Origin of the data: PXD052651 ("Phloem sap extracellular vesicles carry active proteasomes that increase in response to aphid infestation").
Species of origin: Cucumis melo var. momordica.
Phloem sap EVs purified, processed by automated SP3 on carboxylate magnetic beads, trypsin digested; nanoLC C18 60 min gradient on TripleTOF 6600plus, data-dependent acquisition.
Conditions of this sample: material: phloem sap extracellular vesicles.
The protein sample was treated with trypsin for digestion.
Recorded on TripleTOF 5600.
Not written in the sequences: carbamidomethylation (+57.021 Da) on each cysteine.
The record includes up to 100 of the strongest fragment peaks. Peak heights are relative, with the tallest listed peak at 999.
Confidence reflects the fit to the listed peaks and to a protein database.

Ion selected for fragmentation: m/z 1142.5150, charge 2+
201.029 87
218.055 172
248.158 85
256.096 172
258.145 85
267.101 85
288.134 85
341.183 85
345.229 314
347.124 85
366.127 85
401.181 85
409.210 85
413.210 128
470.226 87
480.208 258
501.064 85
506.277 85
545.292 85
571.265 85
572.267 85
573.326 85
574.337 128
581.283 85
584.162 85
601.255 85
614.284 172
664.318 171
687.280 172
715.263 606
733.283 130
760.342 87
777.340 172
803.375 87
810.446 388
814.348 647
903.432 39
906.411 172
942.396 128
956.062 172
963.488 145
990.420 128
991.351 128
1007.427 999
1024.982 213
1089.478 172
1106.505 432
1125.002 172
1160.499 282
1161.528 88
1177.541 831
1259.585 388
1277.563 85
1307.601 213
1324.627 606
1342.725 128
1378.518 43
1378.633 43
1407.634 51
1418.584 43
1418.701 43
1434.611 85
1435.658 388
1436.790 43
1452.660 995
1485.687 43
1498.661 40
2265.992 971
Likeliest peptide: GCEDTGLVQFAVTEYSNHEK (confidence 99%)
Modifications: only the fixed ones; Theoretical neutral mass: 2283.0114 Da; Matched intensity: 60%; Bond coverage: 11 of 19; Protein: Dimeric phloem specific lectin PP2 (E5676_scaffold302G00020, A0A5D3CK31); Protein positions: 187-206; Species: Cucumis melo; Order taken from the database: G1-C2, E3-L7, S16-N17, H18-K20
Fragment ions: y3 at 413.210, y5 at 614.284, y6 at 777.340, y7 at 906.411, y8 at 1007.427, y9 at 1106.505, y10 at 1177.541, y11 at 1324.627, y12 at 1452.660, b2 at 218.055, b7 at 733.283, b12 at 1277.563, b13 at 1378.633, y2-H2O at 258.145, y8-NH3 at 990.420, y11-NH3 at 1307.601, y12-NH3 at 1435.658, y16-NH3^2 at 903.432, y18-H2O^2 at 1024.982, b7-H2O at 715.263, b8-H2O at 814.348, b9-H2O at 942.396, b10-H2O at 1089.478, b11-H2O at 1160.499, b12-H2O at 1259.585